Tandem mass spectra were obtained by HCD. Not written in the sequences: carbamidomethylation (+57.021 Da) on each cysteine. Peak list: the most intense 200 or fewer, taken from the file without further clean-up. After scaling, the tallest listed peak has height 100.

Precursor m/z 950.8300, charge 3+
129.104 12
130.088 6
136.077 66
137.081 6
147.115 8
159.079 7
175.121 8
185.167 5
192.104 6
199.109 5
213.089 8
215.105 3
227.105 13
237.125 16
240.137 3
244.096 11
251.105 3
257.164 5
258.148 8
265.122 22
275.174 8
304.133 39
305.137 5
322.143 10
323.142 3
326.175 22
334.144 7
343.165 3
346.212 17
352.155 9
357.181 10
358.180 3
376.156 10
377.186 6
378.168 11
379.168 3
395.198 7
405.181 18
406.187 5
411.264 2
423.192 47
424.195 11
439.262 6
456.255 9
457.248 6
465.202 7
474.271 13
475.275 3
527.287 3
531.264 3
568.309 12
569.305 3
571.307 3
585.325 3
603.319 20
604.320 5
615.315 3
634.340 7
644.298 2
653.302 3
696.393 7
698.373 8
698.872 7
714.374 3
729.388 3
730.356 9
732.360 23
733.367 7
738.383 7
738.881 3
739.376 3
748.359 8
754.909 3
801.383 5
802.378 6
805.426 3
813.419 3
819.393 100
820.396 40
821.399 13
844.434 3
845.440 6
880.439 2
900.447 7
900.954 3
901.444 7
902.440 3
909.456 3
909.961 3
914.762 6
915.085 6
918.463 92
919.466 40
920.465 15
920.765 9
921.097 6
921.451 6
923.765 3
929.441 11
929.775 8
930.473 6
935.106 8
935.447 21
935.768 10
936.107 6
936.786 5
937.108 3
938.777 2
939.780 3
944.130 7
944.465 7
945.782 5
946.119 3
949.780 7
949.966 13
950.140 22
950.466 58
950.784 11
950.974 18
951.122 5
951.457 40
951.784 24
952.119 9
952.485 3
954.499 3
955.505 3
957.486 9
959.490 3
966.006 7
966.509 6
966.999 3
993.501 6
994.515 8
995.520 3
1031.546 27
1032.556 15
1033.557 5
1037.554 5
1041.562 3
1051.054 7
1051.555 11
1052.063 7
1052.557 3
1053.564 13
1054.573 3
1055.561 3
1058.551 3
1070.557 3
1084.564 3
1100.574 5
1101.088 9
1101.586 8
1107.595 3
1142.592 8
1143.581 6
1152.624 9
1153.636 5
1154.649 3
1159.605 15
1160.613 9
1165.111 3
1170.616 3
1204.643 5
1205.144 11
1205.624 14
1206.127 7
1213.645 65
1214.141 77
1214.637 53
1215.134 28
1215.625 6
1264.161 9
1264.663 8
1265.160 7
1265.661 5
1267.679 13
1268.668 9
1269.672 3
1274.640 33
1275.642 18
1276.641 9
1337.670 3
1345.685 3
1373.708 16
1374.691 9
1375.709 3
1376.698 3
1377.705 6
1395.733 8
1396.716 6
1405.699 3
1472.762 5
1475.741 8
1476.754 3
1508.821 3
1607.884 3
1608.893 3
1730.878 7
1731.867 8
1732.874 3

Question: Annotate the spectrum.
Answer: y1-H2O at 129.10, y1-NH3 at 130.09, y1 at 147.12, y2-H2O at 257.16, y2-NH3 at 258.15, y2 at 275.17, VDQ internal at 343.17, y3 at 346.21, DQL internal at 357.18, y4-NH3 at 457.25, y4 at 474.27, y4 isotope at 475.28, y10-H2O 2+ at 571.31, y5 at 603.32, y5 isotope at 604.32, y6 at 732.36, y6 isotope at 733.37, y7-H2O at 801.38, y7 at 819.39, y7 isotope at 820.40, y7 2nd isotope at 821.40, y8-H2O at 900.45, y8-NH3 at 901.44, y8-NH3 isotope at 902.44, y8 at 918.46, y8 isotope at 919.47, y8 2nd isotope at 920.47, y17-H2O 2+ at 930.47, y18-H2O 2+ at 994.52, y9 at 1031.55, y9 isotope at 1032.56, y9 2nd isotope at 1033.56, y10-NH3 at 1142.59, y10 at 1159.61, y10 isotope at 1160.61, y11 at 1274.64, y11 isotope at 1275.64, y11 2nd isotope at 1276.64, y12 at 1373.71, y13 at 1472.76, y16 at 1730.88, y16 isotope at 1731.87, y16 2nd isotope at 1732.87

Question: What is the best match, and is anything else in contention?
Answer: IPNNIRHKFGSNVVDQLVSEEQAQK (confidence 0.90)

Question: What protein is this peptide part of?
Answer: Ciliary microtubule inner protein 4 (CIMIP4, O43247), residues 142 to 166.

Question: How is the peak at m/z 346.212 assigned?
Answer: m/z 346.212 is due to y3, that is, the last 3 residues (AQK), charge 1+.

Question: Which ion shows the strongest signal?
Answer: m/z 819.393 is labelled y7, which refers to the last 7 residues (SEEQAQK), charge 1+.

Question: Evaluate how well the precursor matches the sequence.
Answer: The m/z calculates to 950.8334, so the error is -3.6 ppm.